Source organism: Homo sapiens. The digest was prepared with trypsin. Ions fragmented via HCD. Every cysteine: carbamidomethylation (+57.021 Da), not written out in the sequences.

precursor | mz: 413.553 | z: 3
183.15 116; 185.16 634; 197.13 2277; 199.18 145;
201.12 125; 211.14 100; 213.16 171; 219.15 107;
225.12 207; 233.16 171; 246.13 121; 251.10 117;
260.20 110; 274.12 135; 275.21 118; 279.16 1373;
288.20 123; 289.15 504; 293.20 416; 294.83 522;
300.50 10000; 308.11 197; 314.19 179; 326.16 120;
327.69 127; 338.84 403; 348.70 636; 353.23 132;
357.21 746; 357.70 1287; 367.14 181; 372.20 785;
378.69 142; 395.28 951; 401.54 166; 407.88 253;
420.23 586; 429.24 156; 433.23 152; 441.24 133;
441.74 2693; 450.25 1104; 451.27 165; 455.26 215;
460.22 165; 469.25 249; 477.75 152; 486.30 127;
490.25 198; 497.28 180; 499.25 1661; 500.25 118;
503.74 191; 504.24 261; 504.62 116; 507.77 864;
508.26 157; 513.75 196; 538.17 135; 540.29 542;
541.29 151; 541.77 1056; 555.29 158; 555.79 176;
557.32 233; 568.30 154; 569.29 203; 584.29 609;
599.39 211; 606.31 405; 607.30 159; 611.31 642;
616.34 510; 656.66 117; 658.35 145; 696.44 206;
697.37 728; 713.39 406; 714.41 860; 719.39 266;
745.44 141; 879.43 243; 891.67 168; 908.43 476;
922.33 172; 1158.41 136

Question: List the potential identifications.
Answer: [-17.0265]-QLDWRPERR
Confidence in the match: 98%

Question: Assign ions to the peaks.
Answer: a2 = 197.13; b2 = 225.12; y4(2+) = 279.16; y6(3+) = 300.50; y2-NH3 = 314.19; y5-NH3(2+) = 348.70; y5(2+) = 357.21; parent-NH3(3+) = 407.88; y6-H2O(2+) = 441.24; y6-NH3(2+) = 441.74; y6(2+) = 450.25; y7-NH3(2+) = 499.25; y7(2+) = 507.77; y4-NH3 = 540.29; y8-NH3(2+) = 555.79; y4 = 557.32; b7 = 908.43